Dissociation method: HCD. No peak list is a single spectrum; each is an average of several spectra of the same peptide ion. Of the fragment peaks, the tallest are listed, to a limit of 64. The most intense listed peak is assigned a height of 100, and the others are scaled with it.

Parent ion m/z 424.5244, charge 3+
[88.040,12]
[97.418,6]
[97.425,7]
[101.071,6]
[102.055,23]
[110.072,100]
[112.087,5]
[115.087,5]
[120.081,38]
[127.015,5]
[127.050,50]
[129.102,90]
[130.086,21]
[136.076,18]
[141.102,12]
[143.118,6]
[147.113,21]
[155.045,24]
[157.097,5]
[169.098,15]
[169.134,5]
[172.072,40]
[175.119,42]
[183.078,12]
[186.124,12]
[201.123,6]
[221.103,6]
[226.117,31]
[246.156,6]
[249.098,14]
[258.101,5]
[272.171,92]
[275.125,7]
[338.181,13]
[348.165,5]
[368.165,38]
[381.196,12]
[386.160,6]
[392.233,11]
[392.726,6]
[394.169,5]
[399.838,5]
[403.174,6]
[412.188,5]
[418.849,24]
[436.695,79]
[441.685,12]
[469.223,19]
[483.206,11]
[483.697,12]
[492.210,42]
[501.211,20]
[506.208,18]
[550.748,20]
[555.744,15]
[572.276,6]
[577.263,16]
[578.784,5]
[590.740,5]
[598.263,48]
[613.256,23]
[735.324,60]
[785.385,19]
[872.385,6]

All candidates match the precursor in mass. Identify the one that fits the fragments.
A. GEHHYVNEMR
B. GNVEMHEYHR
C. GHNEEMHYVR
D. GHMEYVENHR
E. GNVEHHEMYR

GNVEHHEMYR, listed as E.

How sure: 99%
Peaks accounted for:
ion	m/z
immonium E	102.06
immonium H	110.07
immonium R-NH3	112.09
immonium Y	136.08
b2-NH3	155.05
b2	172.07
y1	175.12
int(HH)	275.13
y2	338.18
y5++	368.17
precursor-NH3+++	418.85
y6++	436.70
y3	469.22
y7-H2O++	492.21
y7++	501.21
y8++	550.75
y4	598.26
y5	735.32
y6	872.39